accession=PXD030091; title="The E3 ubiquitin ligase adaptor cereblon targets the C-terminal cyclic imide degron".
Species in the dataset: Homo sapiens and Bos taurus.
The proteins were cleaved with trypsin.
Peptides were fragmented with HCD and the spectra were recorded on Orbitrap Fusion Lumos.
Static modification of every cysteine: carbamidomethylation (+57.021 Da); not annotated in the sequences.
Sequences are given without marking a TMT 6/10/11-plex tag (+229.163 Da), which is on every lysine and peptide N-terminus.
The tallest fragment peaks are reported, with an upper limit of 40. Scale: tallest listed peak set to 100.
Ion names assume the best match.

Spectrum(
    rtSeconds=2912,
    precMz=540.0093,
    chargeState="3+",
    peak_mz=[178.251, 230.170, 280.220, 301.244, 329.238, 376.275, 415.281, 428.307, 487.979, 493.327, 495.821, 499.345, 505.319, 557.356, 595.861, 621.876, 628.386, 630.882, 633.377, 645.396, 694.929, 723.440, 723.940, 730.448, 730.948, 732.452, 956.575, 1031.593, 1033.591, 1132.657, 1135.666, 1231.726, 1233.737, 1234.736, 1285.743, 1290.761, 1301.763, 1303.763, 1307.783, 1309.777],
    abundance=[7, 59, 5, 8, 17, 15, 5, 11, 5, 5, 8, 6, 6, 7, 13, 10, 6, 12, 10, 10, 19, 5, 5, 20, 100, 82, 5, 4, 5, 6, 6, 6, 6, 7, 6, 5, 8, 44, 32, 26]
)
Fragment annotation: 376.28 = y1, 505.32 = y2, 633.38 = y3, 495.82 = y4^2, 595.86 = y6^2, 645.40 = y7^2, 329.24 = b1, 428.31 = b2, 499.35 = b3, 628.39 = b4, 493.33 = b5^2, 557.36 = b6^2, 621.88 = b7^2, 301.24 = a1, 230.17 = tag ion
Peptide call: VVAEKQEK
ID confidence: confident
Modifications: only the fixed ones | Precursor mass error: -0.6 ppm | Matched intensity: 31% | Bond coverage: 7 of 7 | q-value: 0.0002 | Neutral mass: 1617.006 Da